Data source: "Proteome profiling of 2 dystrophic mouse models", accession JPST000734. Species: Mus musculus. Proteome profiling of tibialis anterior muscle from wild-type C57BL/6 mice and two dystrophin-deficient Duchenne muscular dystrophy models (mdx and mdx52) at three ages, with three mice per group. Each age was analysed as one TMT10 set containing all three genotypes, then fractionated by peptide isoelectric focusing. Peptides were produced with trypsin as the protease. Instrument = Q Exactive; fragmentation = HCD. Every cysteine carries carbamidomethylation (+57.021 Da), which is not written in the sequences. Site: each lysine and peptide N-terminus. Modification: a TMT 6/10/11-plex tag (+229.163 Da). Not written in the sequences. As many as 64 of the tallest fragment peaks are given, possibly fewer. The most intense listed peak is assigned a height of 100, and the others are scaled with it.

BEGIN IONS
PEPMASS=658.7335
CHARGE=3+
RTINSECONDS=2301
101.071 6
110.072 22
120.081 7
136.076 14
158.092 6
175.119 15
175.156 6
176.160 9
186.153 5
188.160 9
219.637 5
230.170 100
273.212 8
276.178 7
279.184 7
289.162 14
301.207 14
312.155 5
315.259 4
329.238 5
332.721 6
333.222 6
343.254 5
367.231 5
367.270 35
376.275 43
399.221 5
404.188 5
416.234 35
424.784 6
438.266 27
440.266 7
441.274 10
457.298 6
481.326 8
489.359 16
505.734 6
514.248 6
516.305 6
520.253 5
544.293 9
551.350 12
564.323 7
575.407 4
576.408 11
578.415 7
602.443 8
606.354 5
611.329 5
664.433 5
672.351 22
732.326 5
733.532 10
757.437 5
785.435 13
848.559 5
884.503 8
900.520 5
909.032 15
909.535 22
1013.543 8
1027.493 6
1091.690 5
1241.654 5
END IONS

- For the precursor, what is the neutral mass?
  A neutral mass of 1973.179 Da follows from (m/z − 1.00728) × 3.

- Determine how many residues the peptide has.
  Residues: 11.

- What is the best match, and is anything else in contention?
    ADQQLVEIDKK (firm)

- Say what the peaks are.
  Imm-Q	101.07
intact tag	230.17
a1	273.21
b1	301.21
y2++	367.27
y1	376.28
b2	416.23
y3++	424.78
y4++	481.33
b3	544.29
b4	672.35
y2	733.53
a5	757.44
b5	785.44
y3	848.56
b6	884.50
b7	1013.54
b9	1241.65

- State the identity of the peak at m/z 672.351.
  The identity of the m/z 672.351 peak is b4: the first 4 residues (ADQQ), charge 1+.